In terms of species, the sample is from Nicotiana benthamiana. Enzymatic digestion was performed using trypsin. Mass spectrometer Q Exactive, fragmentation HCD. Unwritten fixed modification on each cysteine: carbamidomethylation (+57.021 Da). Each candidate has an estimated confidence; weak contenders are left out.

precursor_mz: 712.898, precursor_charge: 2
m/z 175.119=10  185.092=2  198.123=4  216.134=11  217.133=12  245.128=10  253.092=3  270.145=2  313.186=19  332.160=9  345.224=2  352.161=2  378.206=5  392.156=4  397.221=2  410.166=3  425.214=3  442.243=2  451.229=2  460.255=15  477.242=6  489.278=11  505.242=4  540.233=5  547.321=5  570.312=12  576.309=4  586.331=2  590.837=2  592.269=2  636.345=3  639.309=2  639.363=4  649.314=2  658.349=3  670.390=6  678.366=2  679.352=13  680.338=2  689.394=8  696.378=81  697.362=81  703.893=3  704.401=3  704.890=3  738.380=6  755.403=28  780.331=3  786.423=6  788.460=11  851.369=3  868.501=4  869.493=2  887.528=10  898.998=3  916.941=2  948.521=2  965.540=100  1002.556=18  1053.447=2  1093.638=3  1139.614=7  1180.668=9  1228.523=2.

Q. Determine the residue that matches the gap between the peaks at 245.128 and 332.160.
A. Gap of 87.032 observed, consistent with residue mass 87.032 for serine (S).

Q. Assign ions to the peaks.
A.
| m/z | ion |
|---|---|
| 175.119 | y1 +R |
| 345.224 | y3 +AV |
| 658.349 | y6 +PSE |
| 755.403 | y7 +P |
| 378.206 | y7++ |
| 965.540 | y9 +PL |
| 1093.638 | y10 +K |
| 547.321 | y10++ |
| 1180.668 | y11 +S |
| 590.837 | y11++ |
| 639.363 | y12++ +P |
| 245.128 | b2 +FP |
| 332.160 | b3 +S |
| 460.255 | b4 +K |
| 670.390 | b6 +PL |
| 576.309 | b11++ |
| 738.380 | y7-NH3 |
| 948.521 | y9-NH3 |
| 442.243 | b4-H2O |
| 217.133 | a2 |
| 703.893 | precursor-H2O++ |
| 313.186 | int. PSK |
| 704.401 | precursor-H2O++ isotope |

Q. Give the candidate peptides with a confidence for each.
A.
1. FPSKPLPPSEAVR: 0.99

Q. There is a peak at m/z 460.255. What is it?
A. The peak at m/z 460.255 belongs to b4, i.e. the first 4 residues (FPSK), charge 1+.